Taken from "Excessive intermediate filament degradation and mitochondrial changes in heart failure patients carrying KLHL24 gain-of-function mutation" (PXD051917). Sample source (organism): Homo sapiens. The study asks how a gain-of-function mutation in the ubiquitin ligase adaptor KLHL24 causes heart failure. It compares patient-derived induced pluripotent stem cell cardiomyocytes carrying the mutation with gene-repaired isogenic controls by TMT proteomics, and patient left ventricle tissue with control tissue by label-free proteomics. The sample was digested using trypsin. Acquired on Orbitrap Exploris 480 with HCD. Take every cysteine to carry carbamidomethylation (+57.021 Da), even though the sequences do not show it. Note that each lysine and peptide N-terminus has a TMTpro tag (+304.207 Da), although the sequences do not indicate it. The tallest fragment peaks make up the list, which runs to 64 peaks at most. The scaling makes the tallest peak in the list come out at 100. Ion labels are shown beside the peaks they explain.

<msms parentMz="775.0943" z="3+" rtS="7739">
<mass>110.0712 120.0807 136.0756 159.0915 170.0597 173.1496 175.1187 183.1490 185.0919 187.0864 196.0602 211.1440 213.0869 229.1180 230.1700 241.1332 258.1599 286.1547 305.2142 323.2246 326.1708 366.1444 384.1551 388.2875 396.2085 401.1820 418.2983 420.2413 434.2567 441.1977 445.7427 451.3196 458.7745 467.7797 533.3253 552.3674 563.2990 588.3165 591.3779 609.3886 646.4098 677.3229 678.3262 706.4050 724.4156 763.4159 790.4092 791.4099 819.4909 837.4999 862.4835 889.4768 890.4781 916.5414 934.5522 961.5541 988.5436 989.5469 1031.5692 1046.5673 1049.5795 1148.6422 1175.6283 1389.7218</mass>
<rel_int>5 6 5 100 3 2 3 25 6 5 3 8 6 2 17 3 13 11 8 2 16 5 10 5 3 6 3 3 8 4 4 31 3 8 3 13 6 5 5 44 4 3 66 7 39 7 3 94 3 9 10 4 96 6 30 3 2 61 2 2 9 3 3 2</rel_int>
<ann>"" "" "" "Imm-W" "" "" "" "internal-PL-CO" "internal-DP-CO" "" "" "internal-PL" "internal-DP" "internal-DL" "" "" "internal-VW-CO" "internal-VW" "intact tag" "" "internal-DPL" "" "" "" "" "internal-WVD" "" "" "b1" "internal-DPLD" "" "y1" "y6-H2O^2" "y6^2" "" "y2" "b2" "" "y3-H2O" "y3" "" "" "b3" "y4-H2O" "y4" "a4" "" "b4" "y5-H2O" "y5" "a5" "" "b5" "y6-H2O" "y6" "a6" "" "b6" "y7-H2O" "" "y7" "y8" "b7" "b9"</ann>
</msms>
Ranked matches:
1) EEDLVVWVDPLDGTK (99%)
Chemical formula: C93[13C]14H169N19[15N]4O33
Theoretical neutral mass: 2322.2604 Da
Precursor error: +0.3 ppm
Backbone bonds with an ion: 14 of 14
Measured neutral mass: 2322.261 Da
Stretches of unproven order: none